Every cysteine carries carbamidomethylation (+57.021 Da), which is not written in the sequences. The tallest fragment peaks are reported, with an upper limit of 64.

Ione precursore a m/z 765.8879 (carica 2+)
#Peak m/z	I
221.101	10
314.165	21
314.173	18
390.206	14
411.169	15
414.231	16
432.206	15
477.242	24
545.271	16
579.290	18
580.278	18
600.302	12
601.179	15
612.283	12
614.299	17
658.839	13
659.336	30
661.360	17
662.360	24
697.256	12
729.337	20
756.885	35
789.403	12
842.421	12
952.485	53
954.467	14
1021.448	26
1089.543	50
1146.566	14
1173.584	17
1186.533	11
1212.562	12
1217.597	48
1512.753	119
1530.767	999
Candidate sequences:
1) DVVQHYQALSSAGR: secure
Modified residues: none
Calculated mass: 1529.7587 Da
Precursor mass error: +1.7 ppm
From protein: Uncharacterized conserved protein (SAMN05444388_10135, A0A1M5FPD4)
Protein positions: 156-169
Neutral mass: 1529.761 Da
Fragment matches:
- y4, 390.206
- y5, 477.242
- y7, 661.360
- y9, 952.485
- y10, 1089.543
- y10^2, 545.271
- y11, 1217.597
- y12^2, 658.839
- b3, 314.173
- b5, 579.290
- y11-H2O^2, 600.302
- p-H2O^2, 756.885
- p, 1530.767

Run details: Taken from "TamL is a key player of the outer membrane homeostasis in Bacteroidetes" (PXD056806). Sample organism: Flavobacterium johnsoniae. Sample details: medium: CYE medium. enzyme=trypsin. MS used: timsTOF Pro.